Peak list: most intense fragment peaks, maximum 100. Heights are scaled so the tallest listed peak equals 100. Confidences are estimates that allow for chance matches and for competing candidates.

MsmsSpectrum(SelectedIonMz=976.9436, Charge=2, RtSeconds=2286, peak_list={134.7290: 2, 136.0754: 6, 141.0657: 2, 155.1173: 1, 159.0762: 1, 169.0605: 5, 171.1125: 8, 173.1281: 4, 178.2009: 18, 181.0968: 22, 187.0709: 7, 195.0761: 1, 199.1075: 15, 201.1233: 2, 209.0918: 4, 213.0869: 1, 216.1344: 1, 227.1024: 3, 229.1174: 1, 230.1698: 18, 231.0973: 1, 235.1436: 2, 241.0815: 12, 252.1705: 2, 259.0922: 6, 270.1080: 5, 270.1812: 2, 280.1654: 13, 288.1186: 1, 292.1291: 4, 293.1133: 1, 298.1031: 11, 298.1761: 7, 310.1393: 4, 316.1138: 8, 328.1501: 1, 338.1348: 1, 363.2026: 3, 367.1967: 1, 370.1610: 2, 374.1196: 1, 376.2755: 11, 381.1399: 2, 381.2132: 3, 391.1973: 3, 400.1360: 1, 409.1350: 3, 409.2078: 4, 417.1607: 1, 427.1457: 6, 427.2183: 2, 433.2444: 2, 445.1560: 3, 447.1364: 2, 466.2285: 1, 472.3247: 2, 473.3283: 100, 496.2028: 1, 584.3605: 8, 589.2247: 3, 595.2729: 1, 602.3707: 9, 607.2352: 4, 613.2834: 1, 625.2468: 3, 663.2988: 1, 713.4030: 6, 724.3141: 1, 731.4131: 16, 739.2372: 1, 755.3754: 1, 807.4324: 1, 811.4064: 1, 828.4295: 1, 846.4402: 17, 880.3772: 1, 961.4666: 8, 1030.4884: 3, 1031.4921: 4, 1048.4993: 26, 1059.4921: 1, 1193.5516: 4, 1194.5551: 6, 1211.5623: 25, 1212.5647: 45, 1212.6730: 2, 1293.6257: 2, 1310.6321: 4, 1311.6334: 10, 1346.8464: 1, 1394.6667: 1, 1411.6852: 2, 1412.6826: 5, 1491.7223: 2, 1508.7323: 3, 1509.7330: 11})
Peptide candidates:
1) EGEEPTVYSDDEEPK[TMT6plex] | 99%
PTMs: a TMT 6/10/11-plex tag on K15; Molecular formula: C80[13C]4H126N17[15N]O35; Matched intensity: 71%; From protein: Membrane-associated progesterone receptor component 1 (Pgrmc1, O55022); Residues: 173-187; Organism: Mus musculus
Peak identities: 376.2755 y1 | 473.3283 y2 | 602.3707 y3 | 731.4131 y4 | 846.4402 y5 | 961.4666 y6 | 1048.4993 y7 | 1211.5623 y8 | 1310.6321 y9 | 1411.6852 y10 | 1508.7323 y11 | 187.0709 b2 | 316.1138 b3 | 445.1560 b4 | 584.3605 y3-H2O | 713.4030 y4-H2O | 828.4295 y5-H2O | 1030.4884 y7-H2O | 1193.5516 y8-H2O | 169.0605 b2-H2O | 298.1031 b3-H2O | 427.1457 b4-H2O | 625.2468 b6-H2O | 724.3141 b7-H2O | 159.0762 a2 | 288.1186 a3 | 417.1607 a4 | 171.1125 PT-CO internal | 173.1281 TV-CO internal | 181.0968 PT-H2O internal | 199.1075 PT internal | 201.1233 TV internal | 209.0918 EP-H2O internal | 227.1024 EP internal | 231.0973 EE-CO internal | 241.0815 EE-H2O internal | 259.0922 EE internal | 280.1654 PTV-H2O internal | 298.1761 PTV internal | 310.1393 EPT-H2O internal | 328.1501 EPT internal | 374.1196 DEE internal | 427.2183 EPTV internal | 447.1364 SDDE internal | 663.2988 PTVYSD internal | 136.0754 Imm-Y | 230.1698 whole tag | 1031.4921 y7-H2O iso1

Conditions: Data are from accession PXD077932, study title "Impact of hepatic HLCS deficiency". The sample derives from Mus musculus. The proteins were cleaved with trypsin. Fragmentation by HCD; spectra measured on Orbitrap Fusion Lumos.